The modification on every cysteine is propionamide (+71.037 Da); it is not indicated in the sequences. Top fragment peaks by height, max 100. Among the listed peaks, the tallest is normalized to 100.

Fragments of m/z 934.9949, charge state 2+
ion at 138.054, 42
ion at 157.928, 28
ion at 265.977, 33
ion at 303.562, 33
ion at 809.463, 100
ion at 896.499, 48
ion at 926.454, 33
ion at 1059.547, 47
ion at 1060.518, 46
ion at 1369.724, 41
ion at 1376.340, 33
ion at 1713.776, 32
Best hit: KLEEGGPVYSPPAQAAVR
Certainty: 60%
Lower-ranked matches: none
Interpreted peaks: y8 = 809.46 | y9 = 896.50 | y10 = 1059.55 | b10 = 1060.52 | y14 = 1369.72

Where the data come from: In terms of species, the sample is from Bos taurus. Recorded for this sample: strain: German Holstein; material: kidney cortex and medulla; medium: total mixed ration, 15% crude protein. Enzymatic digestion was performed using trypsin. MS instrument: Q Exactive HF.